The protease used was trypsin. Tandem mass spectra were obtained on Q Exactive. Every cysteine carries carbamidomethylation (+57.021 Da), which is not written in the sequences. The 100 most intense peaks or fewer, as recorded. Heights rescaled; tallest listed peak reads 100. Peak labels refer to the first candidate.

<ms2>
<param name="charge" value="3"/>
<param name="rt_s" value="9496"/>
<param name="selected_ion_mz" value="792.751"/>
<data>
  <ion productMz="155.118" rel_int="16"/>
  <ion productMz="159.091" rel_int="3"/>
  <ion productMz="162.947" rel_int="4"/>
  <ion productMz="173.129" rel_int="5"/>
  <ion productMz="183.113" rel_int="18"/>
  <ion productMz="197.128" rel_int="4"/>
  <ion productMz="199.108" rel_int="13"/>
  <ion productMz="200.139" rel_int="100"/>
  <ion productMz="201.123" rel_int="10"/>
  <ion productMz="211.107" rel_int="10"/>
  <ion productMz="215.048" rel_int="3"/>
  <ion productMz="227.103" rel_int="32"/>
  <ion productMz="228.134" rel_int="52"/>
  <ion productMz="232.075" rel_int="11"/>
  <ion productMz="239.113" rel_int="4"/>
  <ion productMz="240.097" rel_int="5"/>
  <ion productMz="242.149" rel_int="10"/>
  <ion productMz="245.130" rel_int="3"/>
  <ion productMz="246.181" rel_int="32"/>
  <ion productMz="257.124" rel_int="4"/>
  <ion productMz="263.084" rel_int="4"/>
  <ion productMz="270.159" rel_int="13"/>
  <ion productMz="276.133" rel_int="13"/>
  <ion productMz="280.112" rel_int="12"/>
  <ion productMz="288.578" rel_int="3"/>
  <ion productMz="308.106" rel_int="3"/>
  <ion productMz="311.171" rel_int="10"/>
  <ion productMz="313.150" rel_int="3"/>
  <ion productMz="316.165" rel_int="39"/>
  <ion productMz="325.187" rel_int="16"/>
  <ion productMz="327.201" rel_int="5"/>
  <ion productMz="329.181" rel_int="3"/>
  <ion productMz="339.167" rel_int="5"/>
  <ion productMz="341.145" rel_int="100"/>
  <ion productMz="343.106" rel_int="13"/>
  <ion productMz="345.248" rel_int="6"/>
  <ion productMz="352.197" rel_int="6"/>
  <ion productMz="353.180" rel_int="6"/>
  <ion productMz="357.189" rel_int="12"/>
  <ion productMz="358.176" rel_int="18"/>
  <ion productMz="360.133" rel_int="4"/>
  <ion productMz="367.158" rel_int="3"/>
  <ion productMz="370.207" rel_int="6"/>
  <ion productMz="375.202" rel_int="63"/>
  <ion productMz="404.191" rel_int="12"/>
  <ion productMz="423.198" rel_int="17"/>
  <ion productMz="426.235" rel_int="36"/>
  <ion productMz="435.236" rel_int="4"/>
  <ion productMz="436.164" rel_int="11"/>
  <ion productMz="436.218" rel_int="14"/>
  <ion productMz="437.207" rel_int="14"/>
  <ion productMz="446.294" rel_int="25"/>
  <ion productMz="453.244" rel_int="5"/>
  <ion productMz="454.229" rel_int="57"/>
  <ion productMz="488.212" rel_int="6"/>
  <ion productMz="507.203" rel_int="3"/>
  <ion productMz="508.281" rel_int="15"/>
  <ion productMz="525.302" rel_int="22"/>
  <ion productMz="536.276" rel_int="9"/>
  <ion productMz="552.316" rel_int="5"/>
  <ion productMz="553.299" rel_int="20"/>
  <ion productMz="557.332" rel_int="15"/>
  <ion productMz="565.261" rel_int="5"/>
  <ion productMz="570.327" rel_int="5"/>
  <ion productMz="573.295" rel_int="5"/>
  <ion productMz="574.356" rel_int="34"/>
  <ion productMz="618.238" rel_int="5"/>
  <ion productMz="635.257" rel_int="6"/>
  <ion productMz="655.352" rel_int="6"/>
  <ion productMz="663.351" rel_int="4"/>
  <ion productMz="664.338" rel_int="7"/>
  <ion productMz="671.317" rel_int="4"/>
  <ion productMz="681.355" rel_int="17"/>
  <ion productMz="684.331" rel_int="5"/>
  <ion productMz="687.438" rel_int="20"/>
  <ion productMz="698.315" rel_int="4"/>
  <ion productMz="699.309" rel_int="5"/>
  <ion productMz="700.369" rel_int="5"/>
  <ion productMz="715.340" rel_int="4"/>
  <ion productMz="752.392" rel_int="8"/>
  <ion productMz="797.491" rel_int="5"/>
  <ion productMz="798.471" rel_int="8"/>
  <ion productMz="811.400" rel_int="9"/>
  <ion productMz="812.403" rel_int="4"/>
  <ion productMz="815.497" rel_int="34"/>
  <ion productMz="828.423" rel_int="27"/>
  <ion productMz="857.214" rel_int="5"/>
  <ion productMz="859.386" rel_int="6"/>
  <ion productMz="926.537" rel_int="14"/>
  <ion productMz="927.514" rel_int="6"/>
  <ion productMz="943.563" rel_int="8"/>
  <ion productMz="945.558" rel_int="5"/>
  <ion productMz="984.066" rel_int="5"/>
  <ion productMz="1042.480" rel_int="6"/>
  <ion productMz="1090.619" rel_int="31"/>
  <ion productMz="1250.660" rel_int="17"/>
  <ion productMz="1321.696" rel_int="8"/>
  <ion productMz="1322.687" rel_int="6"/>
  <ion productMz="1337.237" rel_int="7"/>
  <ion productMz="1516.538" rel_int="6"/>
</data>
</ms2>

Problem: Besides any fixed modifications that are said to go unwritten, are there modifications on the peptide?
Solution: None.

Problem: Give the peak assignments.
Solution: y2 +VK 246.181; y3 +V 345.248; y3^2 173.129; y4 +T 446.294; y5 +Q 574.356; y6 +I 687.438; y7 +Q 815.497; y8 +Q 943.563; y9 +F 1090.619; y10 +C 1250.660; y11 +A 1321.696; b2 +NL 228.134; b3 +F 375.202; b6 +PEN 715.340; b7 +L 828.423; y5-NH3 557.332; y7-H2O 797.491; y7-NH3 798.471; y8-NH3 926.537; b2-NH3 211.107; b3-H2O 357.189; b3-NH3 358.176; b6-NH3 698.315; b7-NH3 811.400; a2 200.139; TV-H2O internal 183.113; PE-CO internal 199.108; TV internal 201.123; PE internal 227.103; AC internal 232.075; QI internal 242.149; FP internal 245.130; QQ internal 257.124; FQ internal 276.133; CF-CO internal 280.112; CF internal 308.106; QTV-H2O internal 311.171; NLV internal 327.201; QTV internal 329.181; PEN internal 341.145; QAC internal 360.133; QQI internal 370.207; FQQ internal 404.191; CFQ internal 436.164; PENL internal 454.229; FPEN internal 488.212; QACF internal 507.203; PENLV internal 553.299; PENLVQ internal 681.355; b7-NH3 13C 812.403

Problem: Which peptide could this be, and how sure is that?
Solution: NLFPENLVQACFQQIQTVVK
Probability: 99%

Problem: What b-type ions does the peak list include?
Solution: b2, b3, b6 and b7.